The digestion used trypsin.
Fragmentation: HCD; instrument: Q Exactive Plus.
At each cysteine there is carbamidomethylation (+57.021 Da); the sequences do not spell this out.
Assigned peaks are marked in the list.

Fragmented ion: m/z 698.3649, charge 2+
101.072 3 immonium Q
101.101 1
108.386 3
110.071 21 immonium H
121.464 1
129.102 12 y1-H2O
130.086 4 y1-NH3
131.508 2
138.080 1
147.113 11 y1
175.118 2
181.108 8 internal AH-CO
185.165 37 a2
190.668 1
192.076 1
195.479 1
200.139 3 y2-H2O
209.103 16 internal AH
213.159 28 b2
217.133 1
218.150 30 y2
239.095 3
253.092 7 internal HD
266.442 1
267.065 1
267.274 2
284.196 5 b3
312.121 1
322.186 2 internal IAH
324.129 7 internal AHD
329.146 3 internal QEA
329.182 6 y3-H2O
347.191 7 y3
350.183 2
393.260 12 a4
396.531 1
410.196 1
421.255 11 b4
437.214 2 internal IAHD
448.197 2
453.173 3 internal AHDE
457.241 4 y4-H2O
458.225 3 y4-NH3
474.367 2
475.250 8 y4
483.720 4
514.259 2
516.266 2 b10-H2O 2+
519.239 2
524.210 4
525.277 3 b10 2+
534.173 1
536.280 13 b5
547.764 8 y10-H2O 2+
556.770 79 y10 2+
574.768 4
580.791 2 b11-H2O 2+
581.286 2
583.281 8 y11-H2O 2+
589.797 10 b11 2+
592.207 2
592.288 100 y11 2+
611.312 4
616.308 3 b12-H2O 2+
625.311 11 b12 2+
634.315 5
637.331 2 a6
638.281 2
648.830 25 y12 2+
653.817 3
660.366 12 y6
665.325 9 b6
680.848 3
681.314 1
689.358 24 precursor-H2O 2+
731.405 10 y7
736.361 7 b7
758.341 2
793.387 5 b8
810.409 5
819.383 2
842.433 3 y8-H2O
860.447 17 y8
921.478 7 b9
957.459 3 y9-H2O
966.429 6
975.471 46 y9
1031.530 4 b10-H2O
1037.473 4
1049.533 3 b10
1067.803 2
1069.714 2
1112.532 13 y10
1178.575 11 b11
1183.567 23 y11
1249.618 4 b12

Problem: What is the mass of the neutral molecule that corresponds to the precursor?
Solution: The expression (m/z − 1.00728) × 2 evaluates to 1394.715 Da.

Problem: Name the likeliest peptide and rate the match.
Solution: VIAHDEAGKQEAK - confident, 99%

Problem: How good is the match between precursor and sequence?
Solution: The mass error is -0.1 ppm, as the calculated m/z is 698.3650.

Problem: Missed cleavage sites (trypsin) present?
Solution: Cleavage was missed after K9, for a total of 1.